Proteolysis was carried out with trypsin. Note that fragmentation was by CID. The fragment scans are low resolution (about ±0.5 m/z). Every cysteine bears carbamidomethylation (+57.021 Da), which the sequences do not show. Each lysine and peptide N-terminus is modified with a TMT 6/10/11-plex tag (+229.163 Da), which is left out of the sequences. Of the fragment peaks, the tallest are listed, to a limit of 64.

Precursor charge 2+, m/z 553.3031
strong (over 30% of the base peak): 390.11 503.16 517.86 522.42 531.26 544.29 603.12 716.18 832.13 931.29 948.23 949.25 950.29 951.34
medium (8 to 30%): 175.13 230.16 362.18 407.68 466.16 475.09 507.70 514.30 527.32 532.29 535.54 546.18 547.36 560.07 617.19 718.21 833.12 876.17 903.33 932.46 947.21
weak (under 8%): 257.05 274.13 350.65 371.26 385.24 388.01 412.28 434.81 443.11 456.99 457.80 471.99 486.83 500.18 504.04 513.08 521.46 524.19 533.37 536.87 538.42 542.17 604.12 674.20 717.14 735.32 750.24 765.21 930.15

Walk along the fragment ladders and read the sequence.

With a charge of 2+, the precursor at m/z 553.3031 amounts to 1104.592 Da as a neutral molecule.

Starting from water plus a proton (19.018), the y series reads from the C-terminus:
y1 175.13: +156.11 = R
y2 274.13: +99.00 = V
y3 388.01: +113.88 = N
y5 546.18: +158.17 = maybe A + S, or G + T; order not shown
y6 603.12: +56.94 = G
y7 716.18: +113.06 = L/I
Taking the last y ion from MH+ leaves 389.42 = C(+57.02) with the terminal +229.16

b series, reading in from the N-terminus, initial value a proton (1.007):
b1 390.11: +389.10 = C(+57.02) with the terminal +229.16
b2 503.16: +113.05 = L/I
b3 560.07: +56.91 = G
b4 617.19: +57.12 = G
b5 718.21: +101.02 = T
b6 832.13: +113.92 = N
b7 931.29: +99.16 = V
Last b ion to MH+ minus water: 156.30 = R

Match = CIGGTNVR, mass (calc.) = 1104.591 Da. These steps cannot tell L from I.

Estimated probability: 0.99
Annotated peaks: 175.13 y1 +R, 274.13 y2 +V, 388.01 y3 +N, 546.18 y5 +GT, 603.12 y6 +G, 716.18 y7 +I, 390.11 b1 +C, 503.16 b2 +I, 560.07 b3 +G, 617.19 b4 +G, 718.21 b5 +T, 832.13 b6 +N, 931.29 b7 +V, 257.05 y2-NH3, 542.17 b3-H2O, 362.18 a1, 475.09 a2, 903.33 a7, 544.29 prec-H2O^2+, 504.04 b2 isotope, 604.12 y6 isotope, 717.14 y7 isotope, 833.12 b6 isotope, 932.46 b7 isotope